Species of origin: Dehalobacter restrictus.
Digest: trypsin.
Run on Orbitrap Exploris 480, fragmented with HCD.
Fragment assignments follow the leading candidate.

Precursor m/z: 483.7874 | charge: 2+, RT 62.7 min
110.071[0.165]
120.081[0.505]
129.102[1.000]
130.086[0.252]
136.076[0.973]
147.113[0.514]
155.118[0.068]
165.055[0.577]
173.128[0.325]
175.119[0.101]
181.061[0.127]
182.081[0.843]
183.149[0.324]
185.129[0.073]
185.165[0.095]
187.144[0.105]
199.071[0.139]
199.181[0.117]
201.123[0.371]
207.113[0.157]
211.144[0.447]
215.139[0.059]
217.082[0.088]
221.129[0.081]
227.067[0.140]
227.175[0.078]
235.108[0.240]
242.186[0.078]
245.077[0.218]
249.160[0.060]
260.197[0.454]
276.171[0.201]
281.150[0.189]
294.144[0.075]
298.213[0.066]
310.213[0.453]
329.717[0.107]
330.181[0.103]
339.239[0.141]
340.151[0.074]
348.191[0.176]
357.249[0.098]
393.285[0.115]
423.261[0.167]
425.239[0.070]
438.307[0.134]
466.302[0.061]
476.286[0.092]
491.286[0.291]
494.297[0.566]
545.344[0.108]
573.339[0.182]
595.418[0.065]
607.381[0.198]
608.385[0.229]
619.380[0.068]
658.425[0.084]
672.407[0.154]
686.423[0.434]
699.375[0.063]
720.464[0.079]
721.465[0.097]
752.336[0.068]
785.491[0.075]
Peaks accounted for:
  120.081 Imm-F
  136.076 Imm-Y
  173.128 a2
  182.081 y1
  201.123 b2
  281.150 y2
  310.213 int PIV
  330.181 b3-H2O
  339.239 int KPI
  348.191 b3
  438.307 int KPIV
  476.286 b4
  491.286 y4
  545.344 a5
  573.339 b5
  619.380 y5
  658.425 a6
  686.423 b6
  785.491 b7
Matches: {"LSFKPIVY": 0.99}
Modified residues: none
Share of listed intensity explained: 40%
Backbone bonds with an ion: 6 of 7
From protein: Polymer-forming cytoskeletal protein (GQ588_09180, A0A857DJ11)
Neutral mass: 965.560 Da
Specificity: one end was not made by the enzyme